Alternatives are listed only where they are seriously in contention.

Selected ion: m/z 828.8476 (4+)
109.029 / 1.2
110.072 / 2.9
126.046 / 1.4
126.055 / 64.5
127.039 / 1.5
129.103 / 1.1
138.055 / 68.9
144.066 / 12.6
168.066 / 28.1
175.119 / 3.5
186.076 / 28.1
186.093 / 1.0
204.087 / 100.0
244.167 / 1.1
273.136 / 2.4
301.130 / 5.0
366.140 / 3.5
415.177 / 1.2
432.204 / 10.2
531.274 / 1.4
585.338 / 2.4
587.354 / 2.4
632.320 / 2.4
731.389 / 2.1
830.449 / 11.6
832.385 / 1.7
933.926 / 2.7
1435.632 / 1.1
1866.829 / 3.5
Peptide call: HYTNSSQDVTVPC[+57.0215]R with an N-glycan of about 1648 Da, composition not settled, taking the precursor as the M+1 isotope peak, high
Neutral mass: 3311.361 Da
Peak labels: y1+ = 175.119, y3+ = 432.204, y4+ = 531.274, y5+ = 632.320, y6+ = 731.389, b2+ = 301.130, y3-NH3+ = 415.177, a2+ = 273.136, HexNAc fragment = 138.055, HexNAc fragment = 144.066, HexNAc-2H2O = 168.066, HexNAc-H2O = 186.076, HexNAc = 204.087, HexHexNAc = 366.140, Y0++ = 832.385, Y1++ = 933.926, Y1+ = 1866.829, imm(H) = 110.072

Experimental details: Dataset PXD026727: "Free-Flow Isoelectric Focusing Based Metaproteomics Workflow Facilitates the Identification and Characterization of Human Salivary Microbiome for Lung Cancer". Proteolysis was carried out with trypsin. The instrument in this experiment was Q Exactive Plus; ions were fragmented by HCD.